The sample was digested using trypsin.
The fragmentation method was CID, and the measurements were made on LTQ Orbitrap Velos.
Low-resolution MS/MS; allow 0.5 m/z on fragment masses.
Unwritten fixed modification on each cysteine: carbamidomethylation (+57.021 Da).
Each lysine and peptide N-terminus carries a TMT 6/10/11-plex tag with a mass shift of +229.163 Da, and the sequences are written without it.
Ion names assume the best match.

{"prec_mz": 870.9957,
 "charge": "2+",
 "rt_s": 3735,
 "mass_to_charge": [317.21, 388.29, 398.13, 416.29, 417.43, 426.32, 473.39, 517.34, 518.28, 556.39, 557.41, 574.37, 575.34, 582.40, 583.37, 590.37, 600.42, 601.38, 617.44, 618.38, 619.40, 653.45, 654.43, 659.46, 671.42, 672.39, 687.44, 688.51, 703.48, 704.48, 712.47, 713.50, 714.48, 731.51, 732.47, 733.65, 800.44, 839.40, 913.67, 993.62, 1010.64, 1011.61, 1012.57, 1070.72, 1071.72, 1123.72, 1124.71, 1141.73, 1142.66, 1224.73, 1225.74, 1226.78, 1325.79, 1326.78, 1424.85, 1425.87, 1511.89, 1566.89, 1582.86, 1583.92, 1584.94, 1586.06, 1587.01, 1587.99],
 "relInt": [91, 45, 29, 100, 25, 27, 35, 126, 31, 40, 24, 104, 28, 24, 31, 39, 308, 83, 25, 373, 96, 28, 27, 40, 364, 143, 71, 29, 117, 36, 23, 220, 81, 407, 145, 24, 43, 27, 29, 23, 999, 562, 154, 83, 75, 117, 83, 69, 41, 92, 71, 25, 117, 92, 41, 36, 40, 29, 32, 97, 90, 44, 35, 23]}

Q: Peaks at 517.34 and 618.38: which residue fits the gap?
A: With a residue mass of 101.05, threonine (T) matches the gap of 101.04.

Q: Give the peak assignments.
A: 317.21 [b1]; 388.29 [a2]; 416.29 [b2]; 417.43 [b2 isotope]; 517.34 [b3]; 518.28 [b3 isotope]; 582.40 [y5-H2O]; 583.37 [y5-NH3]; 590.37 [a4]; 600.42 [y5]; 601.38 [y5 isotope]; 618.38 [b4]; 619.40 [b4 isotope]; 653.45 [y6-H2O]; 671.42 [y6]; 672.39 [y6 isotope]; 703.48 [a5]; 713.50 [b5-H2O]; 714.48 [b5-H2O isotope]; 731.51 [b5]; 732.47 [b5 isotope]; 800.44 [y7]; 993.62 [y9-NH3]; 1010.64 [y9]; 1011.61 [y9 isotope]; 1070.72 [b8]; 1123.72 [y10]; 1124.71 [y10 isotope]; 1141.73 [b9]; 1142.66 [b9 isotope]; 1224.73 [y11]; 1225.74 [y11 isotope]; 1325.79 [y12]; 1326.78 [y12 isotope]; 1424.85 [y13]; 1425.87 [y13 isotope]; 1566.89 [b13]

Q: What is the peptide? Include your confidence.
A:
1. SVTTIPLEAPAWAR	99%